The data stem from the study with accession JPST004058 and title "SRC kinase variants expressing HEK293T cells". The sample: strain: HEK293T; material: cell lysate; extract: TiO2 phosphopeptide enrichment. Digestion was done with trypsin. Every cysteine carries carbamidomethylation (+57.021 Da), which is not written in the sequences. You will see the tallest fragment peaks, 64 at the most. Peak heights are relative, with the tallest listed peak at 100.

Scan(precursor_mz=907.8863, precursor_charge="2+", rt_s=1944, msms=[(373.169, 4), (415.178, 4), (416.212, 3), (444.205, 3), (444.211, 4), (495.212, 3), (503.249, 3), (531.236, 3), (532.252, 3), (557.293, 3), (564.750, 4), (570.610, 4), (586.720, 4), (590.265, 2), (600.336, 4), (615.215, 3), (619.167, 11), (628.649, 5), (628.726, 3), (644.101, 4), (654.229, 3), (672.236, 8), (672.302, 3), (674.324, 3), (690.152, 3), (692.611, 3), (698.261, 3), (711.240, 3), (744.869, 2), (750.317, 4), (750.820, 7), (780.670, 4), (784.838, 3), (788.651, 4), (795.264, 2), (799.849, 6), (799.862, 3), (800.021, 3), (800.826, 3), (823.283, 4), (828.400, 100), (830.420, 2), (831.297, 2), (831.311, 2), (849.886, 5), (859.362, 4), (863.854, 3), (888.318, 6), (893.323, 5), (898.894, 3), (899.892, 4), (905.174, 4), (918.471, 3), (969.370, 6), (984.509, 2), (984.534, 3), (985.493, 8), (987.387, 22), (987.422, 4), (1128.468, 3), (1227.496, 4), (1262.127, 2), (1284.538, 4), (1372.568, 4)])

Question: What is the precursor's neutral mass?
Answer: The value is 1813.758 Da, the product of (m/z − 1.00728) and 2.

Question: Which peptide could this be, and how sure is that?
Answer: SEVGASGY(ph)GVPGPTWDR
Conf.: confident, 99%

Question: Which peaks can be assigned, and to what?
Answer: [(828.400, "y7"), (987.387, "b10"), (888.318, "b9"), (969.370, "b10-H2O"), (799.849, "y15++"), (1284.538, "y11"), (444.211, "b5"), (373.169, "b4"), (1227.496, "y10"), (750.317, "y14++"), (416.212, "a5"), (674.324, "y5"), (898.894, "precursor-H2O++"), (531.236, "b6"), (831.297, "b8"), (984.509, "y9")]

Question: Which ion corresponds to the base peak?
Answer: The peak at m/z 828.400 belongs to y7, i.e. the last 7 residues (PGPTWDR), charge 1+.